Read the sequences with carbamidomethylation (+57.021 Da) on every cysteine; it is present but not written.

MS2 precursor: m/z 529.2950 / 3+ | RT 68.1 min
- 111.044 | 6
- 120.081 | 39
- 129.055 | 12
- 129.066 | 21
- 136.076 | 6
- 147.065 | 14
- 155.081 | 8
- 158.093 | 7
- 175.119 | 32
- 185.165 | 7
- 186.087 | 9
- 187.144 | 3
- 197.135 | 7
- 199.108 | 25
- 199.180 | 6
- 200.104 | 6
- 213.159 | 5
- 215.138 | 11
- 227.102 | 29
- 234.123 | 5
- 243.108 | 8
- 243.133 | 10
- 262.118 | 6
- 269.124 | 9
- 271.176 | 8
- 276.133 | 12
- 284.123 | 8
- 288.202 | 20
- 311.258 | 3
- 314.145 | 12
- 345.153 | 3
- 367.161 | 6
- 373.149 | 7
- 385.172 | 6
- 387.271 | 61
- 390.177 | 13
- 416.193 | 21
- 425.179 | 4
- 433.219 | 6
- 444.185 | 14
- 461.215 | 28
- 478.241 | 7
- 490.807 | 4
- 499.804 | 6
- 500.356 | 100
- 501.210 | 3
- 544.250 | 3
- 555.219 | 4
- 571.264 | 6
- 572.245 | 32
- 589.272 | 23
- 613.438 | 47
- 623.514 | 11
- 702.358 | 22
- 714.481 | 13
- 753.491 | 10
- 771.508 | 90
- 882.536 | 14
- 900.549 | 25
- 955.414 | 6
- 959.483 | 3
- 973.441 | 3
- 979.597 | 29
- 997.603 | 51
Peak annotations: y4 = 500.36; y7 = 771.51; y3 = 387.27; y9 = 997.60; y5 = 613.44; F immonium = 120.08; y1 = 175.12; b6-NH3 = 572.25; internal PE = 227.10; y9-H2O = 979.60; b5 = 461.22; internal PE-CO = 199.11; y8 = 900.55; b6 = 589.27; b2 = 129.07; y2 = 288.20; b5-NH3 = 444.19; y8-H2O = 882.54; y6 = 714.48; internal NFQ = 390.18; internal FQ = 276.13; b4 = 314.15; internal TL = 215.14; y7-H2O = 753.49; internal AN = 186.09; y2-NH3 = 271.18; internal PEG = 284.12; internal GAN = 243.11; internal LV-CO = 185.17; y1-NH3 = 158.09; internal NF = 262.12; b6-H2O = 571.26; b3 = 200.10; internal PEGT = 385.17; a5 = 433.22; internal NF-CO = 234.12; internal LV = 213.16; internal TL-CO = 187.14; b10 = 973.44
ID: AGANFQPEGTLLVLR (very high)
Modifications: none | Precursor mass error: +0.5 ppm | Cleavages seen: 13 of 14 | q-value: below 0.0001 | Source protein: D-3-phosphoglycerate dehydrogenase (SMACR_03452, A0A8S8ZXM4) | Cleavage: one end was not made by the enzyme | Residues whose order the peaks leave open: A1-G2

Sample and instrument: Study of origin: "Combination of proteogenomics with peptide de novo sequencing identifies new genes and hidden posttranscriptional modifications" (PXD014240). The sample material stems from Sordaria macrospora. Conditions of this sample: strain: R19027 (wild type); genotype: wild type; genome: PRJNA391581; material: mycelium; time: 7 days; medium: BMM liquid medium; method: trypsin digestion, pH 8. The protease here was trypsin.